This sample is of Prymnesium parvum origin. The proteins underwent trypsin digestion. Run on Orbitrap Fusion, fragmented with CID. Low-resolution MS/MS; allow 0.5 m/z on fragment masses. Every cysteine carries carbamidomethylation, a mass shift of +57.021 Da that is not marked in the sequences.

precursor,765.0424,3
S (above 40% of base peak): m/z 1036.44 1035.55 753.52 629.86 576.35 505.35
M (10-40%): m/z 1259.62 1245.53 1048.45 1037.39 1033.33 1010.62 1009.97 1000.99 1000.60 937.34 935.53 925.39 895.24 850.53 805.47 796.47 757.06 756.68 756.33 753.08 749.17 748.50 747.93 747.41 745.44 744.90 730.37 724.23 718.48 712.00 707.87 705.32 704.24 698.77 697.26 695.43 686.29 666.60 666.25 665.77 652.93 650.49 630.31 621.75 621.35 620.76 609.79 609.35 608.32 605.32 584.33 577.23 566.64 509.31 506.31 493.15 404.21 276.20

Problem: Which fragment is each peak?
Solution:
276.20 → y(2)
404.21 → y(3)
505.35 → y(4)
576.35 → y(5)
805.47 → y(7)
1048.45 → y(9)
629.86 → y(11)^2
1035.55 → b(9)
744.90 → b(13)^2
895.24 → b(16)^2
1009.97 → b(18)^2
850.53 → b(15)-18^2
1000.60 → b(18)-18^2
686.29 → b(6) or y(6)-18
506.31 → y(4) isotope

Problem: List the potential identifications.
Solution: KADLEEYSVPLNETQATQTR
How sure: 0.99
Next best: n/a

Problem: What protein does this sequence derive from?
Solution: Myosin motor domain-containing protein (AB1Y20_021642, A0AB34JL79), residues 391 to 410.

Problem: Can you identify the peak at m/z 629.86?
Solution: That peak, m/z 629.86, is y(11)^2: the last 11 residues (PLNETQATQTR), charge 2+.